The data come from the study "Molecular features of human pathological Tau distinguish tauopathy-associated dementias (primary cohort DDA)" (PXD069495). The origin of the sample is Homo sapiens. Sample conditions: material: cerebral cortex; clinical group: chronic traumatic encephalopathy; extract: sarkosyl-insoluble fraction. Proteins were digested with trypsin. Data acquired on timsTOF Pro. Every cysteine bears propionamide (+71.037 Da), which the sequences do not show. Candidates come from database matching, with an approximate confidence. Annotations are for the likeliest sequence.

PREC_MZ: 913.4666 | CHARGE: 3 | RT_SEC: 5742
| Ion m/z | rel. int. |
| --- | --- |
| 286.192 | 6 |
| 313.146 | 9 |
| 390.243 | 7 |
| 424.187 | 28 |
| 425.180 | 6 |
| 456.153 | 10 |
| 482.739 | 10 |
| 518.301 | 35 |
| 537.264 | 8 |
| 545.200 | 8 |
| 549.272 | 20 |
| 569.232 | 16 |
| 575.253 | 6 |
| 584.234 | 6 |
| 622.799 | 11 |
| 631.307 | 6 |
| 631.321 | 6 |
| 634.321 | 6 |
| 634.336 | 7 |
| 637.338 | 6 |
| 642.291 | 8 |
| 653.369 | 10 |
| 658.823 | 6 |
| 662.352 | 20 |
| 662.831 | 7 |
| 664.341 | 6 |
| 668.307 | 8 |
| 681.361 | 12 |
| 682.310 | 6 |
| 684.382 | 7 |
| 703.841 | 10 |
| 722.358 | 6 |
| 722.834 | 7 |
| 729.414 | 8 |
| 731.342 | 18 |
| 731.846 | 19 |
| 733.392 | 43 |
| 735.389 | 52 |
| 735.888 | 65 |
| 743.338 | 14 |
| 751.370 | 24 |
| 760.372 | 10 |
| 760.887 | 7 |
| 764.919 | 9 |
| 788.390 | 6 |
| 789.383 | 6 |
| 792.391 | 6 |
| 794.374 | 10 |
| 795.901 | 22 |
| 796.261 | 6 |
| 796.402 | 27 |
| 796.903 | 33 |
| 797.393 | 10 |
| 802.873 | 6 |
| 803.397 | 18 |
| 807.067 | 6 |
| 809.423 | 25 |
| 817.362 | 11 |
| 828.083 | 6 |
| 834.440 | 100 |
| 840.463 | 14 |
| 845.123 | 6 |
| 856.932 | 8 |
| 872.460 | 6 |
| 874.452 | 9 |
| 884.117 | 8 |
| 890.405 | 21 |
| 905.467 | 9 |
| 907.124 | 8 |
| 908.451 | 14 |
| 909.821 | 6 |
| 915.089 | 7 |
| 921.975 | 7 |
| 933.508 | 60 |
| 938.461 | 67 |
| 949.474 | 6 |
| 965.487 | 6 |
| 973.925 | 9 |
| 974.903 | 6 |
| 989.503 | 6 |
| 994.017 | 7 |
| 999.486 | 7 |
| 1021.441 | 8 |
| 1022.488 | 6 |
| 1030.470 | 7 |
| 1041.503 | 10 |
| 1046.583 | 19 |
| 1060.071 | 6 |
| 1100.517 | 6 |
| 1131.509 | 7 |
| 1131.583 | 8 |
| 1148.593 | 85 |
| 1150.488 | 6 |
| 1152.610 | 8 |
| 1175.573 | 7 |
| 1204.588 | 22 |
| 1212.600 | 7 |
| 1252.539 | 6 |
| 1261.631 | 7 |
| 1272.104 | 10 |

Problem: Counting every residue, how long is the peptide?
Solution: Length: 22 residues.

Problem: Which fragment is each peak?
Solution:
ion	m/z
y4	549.27
y5 +L	662.35
y6 +A	733.39
y7 +T	834.44
y8 +V	933.51
y9 +L	1046.58
y13(2+)	795.90
y16(2+) +EPI	965.49
b3 +YLL	390.24
b4 +Q	518.30
b5 +Y	681.36
b6 +Q	809.42
b7 +E	938.46
b9 +PI	1148.59
b10 +P[+15.9949]	1261.63
b5-17	664.34
b6-17	792.39
b9-17	1131.58
a5	653.37
int P[+15.9949]CEQ	545.20
y13(2+)+i	796.40
y13(2+)+2i	796.90

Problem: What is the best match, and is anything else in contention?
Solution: YLLQYQEPIP[+15.9949]CEQLVTALCDIK
Match probability: 85%
Other possibilities: none of these (15%)

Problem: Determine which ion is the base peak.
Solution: The signal at m/z 834.440 is annotated y7: the last 7 residues (TALCDIK), charge 1+.

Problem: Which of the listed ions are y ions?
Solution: y4, y5, y6, y7, y8, y9, y13 and y16.

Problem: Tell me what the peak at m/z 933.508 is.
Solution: m/z 933.508 = y8; the last 8 residues (VTALCDIK), charge 1+.